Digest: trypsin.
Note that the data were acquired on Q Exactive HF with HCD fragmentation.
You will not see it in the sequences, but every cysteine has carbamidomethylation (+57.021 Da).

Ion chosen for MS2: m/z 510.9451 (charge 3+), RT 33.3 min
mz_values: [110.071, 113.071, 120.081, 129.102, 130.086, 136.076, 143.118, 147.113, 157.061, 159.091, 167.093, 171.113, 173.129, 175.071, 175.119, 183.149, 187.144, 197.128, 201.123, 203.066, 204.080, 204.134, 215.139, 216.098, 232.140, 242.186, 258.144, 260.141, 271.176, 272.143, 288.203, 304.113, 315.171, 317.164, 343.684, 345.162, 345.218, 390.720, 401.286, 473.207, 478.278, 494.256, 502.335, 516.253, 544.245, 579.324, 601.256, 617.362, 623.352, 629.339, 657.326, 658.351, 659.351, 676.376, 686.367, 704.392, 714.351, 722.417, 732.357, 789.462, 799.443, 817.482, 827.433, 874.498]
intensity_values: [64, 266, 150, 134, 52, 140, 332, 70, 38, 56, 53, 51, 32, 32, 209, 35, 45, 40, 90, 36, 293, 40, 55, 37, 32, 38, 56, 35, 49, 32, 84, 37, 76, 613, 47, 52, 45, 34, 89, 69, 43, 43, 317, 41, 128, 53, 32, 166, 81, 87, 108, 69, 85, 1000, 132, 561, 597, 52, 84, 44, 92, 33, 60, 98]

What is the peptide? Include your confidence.
SNRDALGISDTLIR 99%

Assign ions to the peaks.
714.351 = b7, 704.392 = y6, 502.335 = y4, 175.119 = y1, 617.362 = y5, 544.245 = b5, 657.326 = b6, 874.498 = y8, 799.443 = a8, 401.286 = y3, 629.339 = a6, 288.203 = y2, 473.207 = b4, 827.433 = b8, 258.144 = int. GIS, 271.176 = y2-NH3, 516.253 = a5, 304.113 = int. SDT, 817.482 = y7

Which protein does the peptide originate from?
Cystathionine gamma-lyase (CTH, A0A9L0R180), residues 389 to 402; it is shared, with other genes numbering 1.

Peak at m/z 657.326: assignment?
Ion: b6. m/z: 657.326. Corresponds to the first 6 residues (SNRDAL), charge 1+.

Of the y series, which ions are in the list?
y1, y2, y3, y4, y5, y6, y7 and y8.